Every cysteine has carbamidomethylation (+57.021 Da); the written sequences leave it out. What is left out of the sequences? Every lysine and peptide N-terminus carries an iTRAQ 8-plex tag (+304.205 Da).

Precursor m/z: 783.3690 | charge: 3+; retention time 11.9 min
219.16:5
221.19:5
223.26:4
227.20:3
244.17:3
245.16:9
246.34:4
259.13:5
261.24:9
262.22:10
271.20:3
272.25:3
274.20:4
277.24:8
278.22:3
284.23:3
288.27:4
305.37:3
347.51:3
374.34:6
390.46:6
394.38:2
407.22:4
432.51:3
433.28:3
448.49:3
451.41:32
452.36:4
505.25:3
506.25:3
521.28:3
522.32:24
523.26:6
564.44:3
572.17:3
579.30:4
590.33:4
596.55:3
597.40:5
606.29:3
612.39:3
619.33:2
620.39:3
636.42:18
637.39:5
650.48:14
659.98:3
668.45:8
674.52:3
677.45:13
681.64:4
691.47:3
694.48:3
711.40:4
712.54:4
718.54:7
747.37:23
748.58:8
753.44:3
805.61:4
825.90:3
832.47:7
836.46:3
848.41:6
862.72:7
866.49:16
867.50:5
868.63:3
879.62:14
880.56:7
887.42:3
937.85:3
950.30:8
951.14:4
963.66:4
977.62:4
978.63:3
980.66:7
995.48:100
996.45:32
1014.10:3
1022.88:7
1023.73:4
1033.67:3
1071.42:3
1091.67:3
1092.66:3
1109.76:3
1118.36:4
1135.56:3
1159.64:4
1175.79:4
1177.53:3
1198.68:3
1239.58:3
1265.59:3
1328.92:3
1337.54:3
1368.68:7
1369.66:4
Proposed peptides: {"SEESEEPM(ox)ETDQNAK": "99%"}
Chemical formula: C81[13C]14H154N24[15N]2O40S
Error: -4.0 ppm
Backbone bonds with an ion: 10 of 14
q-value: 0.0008
Annotation: y1 (451.41) | y2 (522.32) | y3 (636.42) | y5 (879.62) | y6 (980.66) | y7 (1109.76) | y9++ (677.45) | b2 (521.28) | b2++ (261.24) | b3 (650.48) | b5 (866.49) | b6 (995.48) | b8 (1239.58) | b9 (1368.68) | y4-NH3 (747.37) | y1 isotope (452.36) | y2 isotope (523.26) | y3 isotope (637.39) | b5 isotope (867.50) | y5 isotope (880.56) | b6 isotope (996.45) | b9 isotope (1369.66)

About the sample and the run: Species of origin: Rattus rattus. Conditions of this sample: material: INS-1E insulinoma cells; strain: INS-1E. Peptides were generated by digestion with trypsin. Acquisition: CID on LTQ Orbitrap Velos. Fragment m/z values are accurate only to about 0.5.